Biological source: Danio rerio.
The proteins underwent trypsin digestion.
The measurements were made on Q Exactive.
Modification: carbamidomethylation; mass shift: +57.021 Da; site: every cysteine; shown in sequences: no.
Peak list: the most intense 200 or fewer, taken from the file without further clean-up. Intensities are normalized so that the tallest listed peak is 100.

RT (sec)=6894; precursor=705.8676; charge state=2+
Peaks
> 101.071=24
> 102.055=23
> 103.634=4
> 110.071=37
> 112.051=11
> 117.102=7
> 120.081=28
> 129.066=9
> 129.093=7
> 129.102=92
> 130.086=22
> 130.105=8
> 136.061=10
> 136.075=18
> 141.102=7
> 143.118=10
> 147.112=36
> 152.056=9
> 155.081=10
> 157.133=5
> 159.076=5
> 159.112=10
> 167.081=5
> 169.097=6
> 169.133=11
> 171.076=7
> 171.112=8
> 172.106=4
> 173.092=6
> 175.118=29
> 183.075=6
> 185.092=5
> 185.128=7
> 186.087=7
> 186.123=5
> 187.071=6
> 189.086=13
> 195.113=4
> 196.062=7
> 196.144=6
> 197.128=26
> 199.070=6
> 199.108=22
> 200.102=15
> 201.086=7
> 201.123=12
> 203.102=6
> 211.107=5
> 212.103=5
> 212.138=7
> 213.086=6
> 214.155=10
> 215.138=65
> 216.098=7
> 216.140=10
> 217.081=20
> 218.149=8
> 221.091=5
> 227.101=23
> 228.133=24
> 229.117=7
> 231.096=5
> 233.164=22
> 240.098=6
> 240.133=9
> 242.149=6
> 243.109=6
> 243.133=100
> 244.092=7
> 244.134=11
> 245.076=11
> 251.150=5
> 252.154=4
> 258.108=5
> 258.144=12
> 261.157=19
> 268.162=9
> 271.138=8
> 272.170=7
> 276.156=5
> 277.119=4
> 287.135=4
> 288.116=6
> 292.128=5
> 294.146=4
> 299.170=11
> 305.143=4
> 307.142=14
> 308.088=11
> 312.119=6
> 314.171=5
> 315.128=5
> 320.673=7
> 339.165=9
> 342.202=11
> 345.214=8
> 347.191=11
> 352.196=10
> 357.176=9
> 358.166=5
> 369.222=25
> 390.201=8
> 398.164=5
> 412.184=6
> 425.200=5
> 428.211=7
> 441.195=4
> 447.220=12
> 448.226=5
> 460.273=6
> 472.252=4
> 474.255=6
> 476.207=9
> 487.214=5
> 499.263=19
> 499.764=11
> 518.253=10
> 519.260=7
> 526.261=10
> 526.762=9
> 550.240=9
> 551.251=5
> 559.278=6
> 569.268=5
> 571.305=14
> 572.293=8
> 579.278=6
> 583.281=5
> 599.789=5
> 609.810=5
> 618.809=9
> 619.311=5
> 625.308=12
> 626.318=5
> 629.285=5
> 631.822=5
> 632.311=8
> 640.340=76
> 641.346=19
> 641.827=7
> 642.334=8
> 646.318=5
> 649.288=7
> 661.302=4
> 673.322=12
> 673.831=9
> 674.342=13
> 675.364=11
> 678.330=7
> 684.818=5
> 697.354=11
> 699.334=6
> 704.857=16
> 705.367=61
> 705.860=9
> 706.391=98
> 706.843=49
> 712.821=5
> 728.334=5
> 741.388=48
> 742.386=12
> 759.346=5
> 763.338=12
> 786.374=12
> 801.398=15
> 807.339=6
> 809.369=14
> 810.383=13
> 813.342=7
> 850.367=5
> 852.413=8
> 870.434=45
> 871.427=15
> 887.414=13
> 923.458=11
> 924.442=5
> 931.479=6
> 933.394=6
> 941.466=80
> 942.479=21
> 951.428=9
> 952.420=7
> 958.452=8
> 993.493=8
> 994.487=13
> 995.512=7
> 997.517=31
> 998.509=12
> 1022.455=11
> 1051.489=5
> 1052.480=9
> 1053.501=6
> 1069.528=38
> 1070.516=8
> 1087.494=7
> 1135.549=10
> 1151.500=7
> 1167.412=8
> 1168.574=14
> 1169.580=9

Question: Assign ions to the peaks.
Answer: 175.12 is y1, 272.17 is y2, 369.22 is y3, 640.34 is y6, 320.67 is y6^2, 741.39 is y7, 870.43 is y8, 941.47 is y9, 1069.53 is y10, 243.13 is b2, 342.20 is b3, 352.20 is y3-NH3, 526.26 is y5-NH3, 852.41 is y8-H2O, 923.46 is y9-H2O, 924.44 is y9-NH3, 215.14 is a2, 697.35 is parent-NH3^2, 705.86 is parent^2, 299.17 is internal VQA, 339.17 is internal EVQ-H2O, 357.18 is internal EVQ, 428.21 is internal EVQA, 101.07 is imm Q, 102.06 is imm E, 216.14 is a2 13C, 244.13 is b2 13C, 641.35 is y6 13C, 742.39 is y7 13C

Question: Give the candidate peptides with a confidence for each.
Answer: LEVQAETPSSPPR
Probability: 0.99
Alternative assignments: n/a
Likely interfering peptide: TDAQALYQAGENK (2+), giving 147.11 is y1, 217.08 is b2, 261.16 is y2, 288.12 is b3, 447.22 is y4, 487.21 is b5, 518.25 is y5, 646.32 is y6, 993.49 is y9